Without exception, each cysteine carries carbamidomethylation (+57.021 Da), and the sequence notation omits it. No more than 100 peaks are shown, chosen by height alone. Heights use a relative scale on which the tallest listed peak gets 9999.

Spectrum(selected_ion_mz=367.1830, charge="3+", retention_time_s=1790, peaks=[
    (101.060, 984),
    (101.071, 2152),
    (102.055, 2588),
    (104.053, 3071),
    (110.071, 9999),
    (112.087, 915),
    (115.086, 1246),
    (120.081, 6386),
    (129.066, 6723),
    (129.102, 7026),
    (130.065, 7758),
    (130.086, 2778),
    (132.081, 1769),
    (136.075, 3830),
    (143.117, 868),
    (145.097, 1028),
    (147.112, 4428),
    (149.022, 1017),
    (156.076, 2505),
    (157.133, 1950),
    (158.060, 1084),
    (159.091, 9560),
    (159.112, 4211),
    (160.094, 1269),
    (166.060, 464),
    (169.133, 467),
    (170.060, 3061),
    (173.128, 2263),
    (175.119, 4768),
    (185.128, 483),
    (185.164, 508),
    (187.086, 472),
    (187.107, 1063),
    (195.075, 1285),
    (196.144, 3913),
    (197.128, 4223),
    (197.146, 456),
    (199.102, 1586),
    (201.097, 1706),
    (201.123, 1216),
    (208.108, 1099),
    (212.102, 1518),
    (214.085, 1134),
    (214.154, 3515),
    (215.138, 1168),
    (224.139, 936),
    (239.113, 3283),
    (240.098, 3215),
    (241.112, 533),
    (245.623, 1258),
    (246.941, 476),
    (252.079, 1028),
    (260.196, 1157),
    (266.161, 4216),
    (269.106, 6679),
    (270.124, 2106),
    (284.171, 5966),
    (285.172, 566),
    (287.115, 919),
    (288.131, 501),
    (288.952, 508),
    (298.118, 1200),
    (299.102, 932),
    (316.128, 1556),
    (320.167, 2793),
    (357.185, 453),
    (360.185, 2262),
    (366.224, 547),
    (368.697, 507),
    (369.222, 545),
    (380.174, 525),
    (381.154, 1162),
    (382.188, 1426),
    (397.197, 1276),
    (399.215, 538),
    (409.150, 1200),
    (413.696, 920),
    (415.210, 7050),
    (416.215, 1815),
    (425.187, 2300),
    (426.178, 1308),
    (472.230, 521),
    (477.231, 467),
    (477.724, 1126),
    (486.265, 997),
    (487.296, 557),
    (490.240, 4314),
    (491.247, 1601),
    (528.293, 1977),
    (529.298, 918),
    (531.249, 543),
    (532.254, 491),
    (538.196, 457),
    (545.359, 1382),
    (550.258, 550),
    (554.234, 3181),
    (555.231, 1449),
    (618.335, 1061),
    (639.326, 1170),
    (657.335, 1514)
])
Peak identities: [(147.112, "y(1) +K"), (284.171, "y(2) +H"), (415.210, "y(3) +M"), (208.108, "y(3)++"), (528.293, "y(4) +I"), (657.335, "y(5) +E"), (129.102, "y(1)-H2O"), (130.086, "y(1)-NH3"), (266.161, "y(2)-H2O"), (397.197, "y(3)-H2O"), (639.326, "y(5)-H2O"), (320.167, "y(5)-H2O++"), (413.696, "y(6)-NH3++"), (477.231, "y(7)-H2O++"), (477.724, "y(7)-NH3++"), (239.113, "b(2)-H2O"), (240.098, "b(2)-NH3"), (425.187, "b(3)-H2O"), (426.178, "b(3)-NH3"), (554.234, "b(4)-H2O"), (101.071, "a(1)"), (382.188, "internal IMH"), (102.055, "E immonium"), (104.053, "M immonium"), (110.071, "H immonium"), (159.091, "W immonium"), (160.094, "W immonium M+1"), (285.172, "y(2) M+1"), (416.215, "y(3) M+1"), (529.298, "y(4) M+1")]
Peptide: QQWEIMHK - 99%
Share of listed intensity explained: 43%
Backbone bonds with an ion: 5 of 7
Source protein: Radial spoke head protein 3 homolog (RSPH3, Q86UC2)
Protein positions: 380-387
Species: Homo sapiens
Neutral mass: 1098.527 Da
Order not fixed by the main ion series: Q1-W3

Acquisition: Species sampled: Homo sapiens. Experimental condition: material: ejaculated spermatozoa. Proteins were subjected to digestion with trypsin. Peptides were fragmented with HCD.